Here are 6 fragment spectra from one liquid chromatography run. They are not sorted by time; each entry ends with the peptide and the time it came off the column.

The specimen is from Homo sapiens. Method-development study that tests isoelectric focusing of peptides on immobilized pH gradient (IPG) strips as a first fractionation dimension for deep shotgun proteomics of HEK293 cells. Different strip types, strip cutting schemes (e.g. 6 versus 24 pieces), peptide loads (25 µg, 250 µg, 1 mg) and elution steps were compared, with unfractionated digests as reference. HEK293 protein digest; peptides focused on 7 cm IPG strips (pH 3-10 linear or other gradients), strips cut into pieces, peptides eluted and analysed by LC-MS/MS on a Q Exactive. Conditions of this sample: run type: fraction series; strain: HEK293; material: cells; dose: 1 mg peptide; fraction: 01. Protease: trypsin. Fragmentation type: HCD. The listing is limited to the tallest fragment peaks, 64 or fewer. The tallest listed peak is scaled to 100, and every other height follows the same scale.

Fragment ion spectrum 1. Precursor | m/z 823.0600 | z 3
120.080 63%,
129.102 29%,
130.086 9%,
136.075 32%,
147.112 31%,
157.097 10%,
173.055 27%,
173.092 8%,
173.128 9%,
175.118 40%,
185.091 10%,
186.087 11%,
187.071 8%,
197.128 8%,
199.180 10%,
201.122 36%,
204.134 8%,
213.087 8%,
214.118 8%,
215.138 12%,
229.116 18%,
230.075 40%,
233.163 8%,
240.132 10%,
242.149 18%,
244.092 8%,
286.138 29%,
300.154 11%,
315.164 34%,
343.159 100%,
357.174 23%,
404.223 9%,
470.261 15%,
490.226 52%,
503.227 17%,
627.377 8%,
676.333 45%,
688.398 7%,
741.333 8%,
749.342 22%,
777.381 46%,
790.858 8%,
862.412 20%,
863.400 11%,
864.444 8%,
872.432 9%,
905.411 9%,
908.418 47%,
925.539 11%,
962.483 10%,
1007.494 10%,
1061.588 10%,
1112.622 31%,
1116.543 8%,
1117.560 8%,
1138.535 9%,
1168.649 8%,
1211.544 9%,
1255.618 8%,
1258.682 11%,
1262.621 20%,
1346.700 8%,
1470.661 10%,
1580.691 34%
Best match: (+43.01)-GELFVGQLPSEEMVMTGSQGATR
Confidence: highly likely
Matched peaks: 175.118 = y1+ | 404.223 = y4+ | 676.333 = y7+ | 777.381 = y8+ | 908.418 = y9+ | 1007.494 = y10+ | 1138.535 = y11+ | 1580.691 = y15+ | 790.858 = y15++ | 230.075 = b2+ | 343.159 = b3+ | 490.226 = b4+ | 315.164 = a3+ | 129.102 = int VG-CO | 157.097 = int VG | 173.092 = int AT | 185.091 = int PS | 186.087 = int GQ | 242.149 = int QL | 120.080 = imm F
tR = 133.6 min

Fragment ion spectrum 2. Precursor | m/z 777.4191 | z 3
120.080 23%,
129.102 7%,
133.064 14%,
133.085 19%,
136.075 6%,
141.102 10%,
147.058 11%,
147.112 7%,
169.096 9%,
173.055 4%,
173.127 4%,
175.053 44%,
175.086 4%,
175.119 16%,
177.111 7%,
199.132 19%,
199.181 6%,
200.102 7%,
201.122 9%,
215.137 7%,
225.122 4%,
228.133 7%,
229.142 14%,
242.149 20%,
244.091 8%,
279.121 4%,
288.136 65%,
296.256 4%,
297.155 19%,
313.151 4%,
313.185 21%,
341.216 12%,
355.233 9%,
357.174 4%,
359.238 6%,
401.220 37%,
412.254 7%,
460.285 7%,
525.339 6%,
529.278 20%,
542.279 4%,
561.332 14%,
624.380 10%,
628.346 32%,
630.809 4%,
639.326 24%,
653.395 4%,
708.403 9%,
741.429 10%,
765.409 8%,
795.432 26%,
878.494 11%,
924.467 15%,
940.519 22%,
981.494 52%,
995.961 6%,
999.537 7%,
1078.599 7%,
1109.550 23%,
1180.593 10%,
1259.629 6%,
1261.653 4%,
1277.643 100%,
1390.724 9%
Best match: (+43.01)-MLLQVLQALPAQGESFTTLAR
Confidence: almost certain
Matched peaks: 175.119 = y1+ | 359.238 = y3+ | 460.285 = y4+ | 561.332 = y5+ | 708.403 = y6+ | 795.432 = y7+ | 924.467 = y8+ | 981.494 = y9+ | 1109.550 = y10+ | 1180.593 = y11+ | 1277.643 = y12+ | 639.326 = y12++ | 1390.724 = y13+ | 1078.599 = y20++ | 175.053 = b1+ | 288.136 = b2+ | 401.220 = b3+ | 529.278 = b4+ | 628.346 = b5+ | 741.429 = b6+ | 940.519 = b8+ | 1259.629 = y12-H2O+ | 630.809 = y12-NH3++ | 147.058 = a1+ | 141.102 = int PA-CO | 169.096 = int PA | 200.102 = int QA | 215.137 = int TL | 228.133 = int QV | 242.149 = int LQ | 297.155 = int PAQ | 313.185 = int LQA | 341.216 = int LQV | 355.233 = int LLQ | 412.254 = int VLQA | 120.080 = imm F
tR = 201.6 min

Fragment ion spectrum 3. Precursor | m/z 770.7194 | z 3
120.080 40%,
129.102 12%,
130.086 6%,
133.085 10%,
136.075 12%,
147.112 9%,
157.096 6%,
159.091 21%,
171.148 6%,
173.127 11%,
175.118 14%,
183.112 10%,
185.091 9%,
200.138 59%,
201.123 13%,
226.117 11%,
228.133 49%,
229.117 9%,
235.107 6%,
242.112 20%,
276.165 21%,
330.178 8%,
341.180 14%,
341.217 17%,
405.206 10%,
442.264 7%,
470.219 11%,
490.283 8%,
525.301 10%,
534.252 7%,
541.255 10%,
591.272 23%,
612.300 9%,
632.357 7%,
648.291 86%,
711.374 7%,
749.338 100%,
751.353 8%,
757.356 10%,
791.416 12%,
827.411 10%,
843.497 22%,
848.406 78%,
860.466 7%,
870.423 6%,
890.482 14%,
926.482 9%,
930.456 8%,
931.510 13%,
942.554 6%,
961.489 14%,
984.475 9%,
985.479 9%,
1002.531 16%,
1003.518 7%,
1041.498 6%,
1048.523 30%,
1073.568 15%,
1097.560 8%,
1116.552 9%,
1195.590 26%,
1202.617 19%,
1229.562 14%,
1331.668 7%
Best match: NILTTWGDTIFSIVTGGEETR
Confidence: almost certain
Matched peaks: 175.118 = y1+ | 276.165 = y2+ | 405.206 = y3+ | 534.252 = y4+ | 591.272 = y5+ | 648.291 = y6+ | 749.338 = y7+ | 848.406 = y8+ | 961.489 = y9+ | 1048.523 = y10+ | 1195.590 = y11+ | 985.479 = y18++ | 228.133 = b2+ | 341.217 = b3+ | 442.264 = b4+ | 525.301 = b5-H2O+ | 711.374 = b6-H2O+ | 984.475 = b9-H2O+ | 1097.560 = b10-H2O+ | 1331.668 = b12-H2O+ | 200.138 = a2+ | 173.127 = int SI-CO | 183.112 = int SI-H2O | 201.123 = int SI | 235.107 = int FS | 120.080 = imm F | 159.091 = imm W
tR = 198.3 min

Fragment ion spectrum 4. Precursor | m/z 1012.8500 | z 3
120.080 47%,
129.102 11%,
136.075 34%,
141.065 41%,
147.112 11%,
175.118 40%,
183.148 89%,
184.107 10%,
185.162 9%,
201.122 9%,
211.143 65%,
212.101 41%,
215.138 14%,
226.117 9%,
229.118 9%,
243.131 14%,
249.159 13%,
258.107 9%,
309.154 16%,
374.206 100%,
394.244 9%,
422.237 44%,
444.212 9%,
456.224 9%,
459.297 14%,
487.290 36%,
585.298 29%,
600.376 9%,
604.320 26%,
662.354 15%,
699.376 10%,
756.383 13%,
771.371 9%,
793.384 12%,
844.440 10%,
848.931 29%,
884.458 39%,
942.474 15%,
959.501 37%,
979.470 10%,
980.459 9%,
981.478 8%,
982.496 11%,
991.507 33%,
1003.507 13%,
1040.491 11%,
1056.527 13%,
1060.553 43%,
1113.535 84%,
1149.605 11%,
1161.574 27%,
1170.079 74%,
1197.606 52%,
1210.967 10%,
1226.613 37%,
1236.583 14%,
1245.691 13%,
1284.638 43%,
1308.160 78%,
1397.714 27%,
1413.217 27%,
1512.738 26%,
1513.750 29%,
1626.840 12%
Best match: (+43.01)-PAPIYILDEVDAALDLSHTQNIGQMLR
Confidence: almost certain
Matched peaks: 175.118 = y1+ | 604.320 = y5+ | 959.501 = y8+ | 1060.553 = y9+ | 1197.606 = y10+ | 1284.638 = y11+ | 1397.714 = y12+ | 1512.738 = y13+ | 848.931 = y15++ | 884.458 = y16++ | 991.507 = y18++ | 1113.535 = y20++ | 1170.079 = y21++ | 1226.613 = y22++ | 1308.160 = y23++ | 1413.217 = y25++ | 141.065 = b1+ | 212.101 = b2+ | 309.154 = b3+ | 422.237 = b4+ | 585.298 = b5+ | 942.474 = y8-NH3+ | 982.496 = y18-H2O++ | 1161.574 = y21-NH3++ | 184.107 = a2+ | 394.244 = a4+ | 183.148 = int PI-CO | 201.122 = int LS | 211.143 = int PI | 229.118 = int LD | 258.107 = int DAA | 374.206 = int PIY | 487.290 = int PIYI | 136.075 = imm Y | 1513.750 = y13+ isotope
tR = 200.8 min

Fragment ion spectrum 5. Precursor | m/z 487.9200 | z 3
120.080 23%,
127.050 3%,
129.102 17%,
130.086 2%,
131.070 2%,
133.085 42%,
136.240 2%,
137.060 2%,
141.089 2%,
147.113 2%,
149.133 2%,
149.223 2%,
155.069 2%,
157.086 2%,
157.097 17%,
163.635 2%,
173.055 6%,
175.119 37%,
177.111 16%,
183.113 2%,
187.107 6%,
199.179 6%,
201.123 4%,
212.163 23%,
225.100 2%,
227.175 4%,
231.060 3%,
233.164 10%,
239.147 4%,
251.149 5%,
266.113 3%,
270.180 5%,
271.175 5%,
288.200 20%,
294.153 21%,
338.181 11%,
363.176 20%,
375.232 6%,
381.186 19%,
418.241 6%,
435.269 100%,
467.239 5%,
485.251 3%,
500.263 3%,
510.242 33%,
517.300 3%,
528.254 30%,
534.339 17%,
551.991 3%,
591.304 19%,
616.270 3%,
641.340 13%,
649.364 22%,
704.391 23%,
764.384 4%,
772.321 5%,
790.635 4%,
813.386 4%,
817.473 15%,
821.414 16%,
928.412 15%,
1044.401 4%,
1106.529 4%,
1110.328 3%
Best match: (+43.01)-LHSFLGDDVFLR
Confidence: almost certain
Matched peaks: 175.119 = y1+ | 288.200 = y2+ | 435.269 = y3+ | 534.339 = y4+ | 649.364 = y5+ | 764.384 = y6+ | 821.414 = y7+ | 157.097 = b1+ | 294.153 = b2+ | 381.186 = b3+ | 528.254 = b4+ | 641.340 = b5+ | 813.386 = b7+ | 928.412 = b8+ | 271.175 = y2-NH3+ | 418.241 = y3-NH3+ | 363.176 = b3-H2O+ | 510.242 = b4-H2O+ | 129.102 = a1+ | 500.263 = a4+ | 173.055 = int GD | 231.060 = int DD | 485.251 = int HSFL | 120.080 = imm F
tR = 128.2 min

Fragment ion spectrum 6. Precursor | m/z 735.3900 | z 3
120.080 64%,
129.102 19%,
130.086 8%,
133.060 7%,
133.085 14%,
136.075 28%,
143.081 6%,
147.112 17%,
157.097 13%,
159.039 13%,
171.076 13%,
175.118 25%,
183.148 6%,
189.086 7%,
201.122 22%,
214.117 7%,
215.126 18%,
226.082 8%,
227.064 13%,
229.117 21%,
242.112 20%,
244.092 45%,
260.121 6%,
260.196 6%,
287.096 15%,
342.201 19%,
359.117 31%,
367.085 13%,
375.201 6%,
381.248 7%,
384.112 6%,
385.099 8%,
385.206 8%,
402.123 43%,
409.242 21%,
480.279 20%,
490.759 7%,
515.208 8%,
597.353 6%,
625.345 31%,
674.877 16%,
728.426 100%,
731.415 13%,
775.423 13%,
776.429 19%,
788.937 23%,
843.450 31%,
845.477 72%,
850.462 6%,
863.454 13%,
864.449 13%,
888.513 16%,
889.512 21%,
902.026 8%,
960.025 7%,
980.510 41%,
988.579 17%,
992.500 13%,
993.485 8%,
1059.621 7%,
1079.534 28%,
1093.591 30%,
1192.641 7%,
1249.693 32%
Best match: (+43.01)-DQDILDLVGVLHDPETLLR
Confidence: almost certain
Matched peaks: 175.118 = y1+ | 728.426 = y6+ | 843.450 = y7+ | 980.510 = y8+ | 490.759 = y8++ | 1093.591 = y9+ | 1249.693 = y11+ | 625.345 = y11++ | 674.877 = y12++ | 731.415 = y13++ | 788.937 = y14++ | 845.477 = y15++ | 902.026 = y16++ | 159.039 = b1+ | 287.096 = b2+ | 402.123 = b3+ | 515.208 = b4+ | 384.112 = b3-H2O+ | 385.099 = b3-NH3+ | 129.102 = int VG-CO | 157.097 = int VG | 201.122 = int DI-CO | 229.117 = int DI | 244.092 = int QD | 342.201 = int DIL | 385.206 = int DLVG
tR = 187.7 min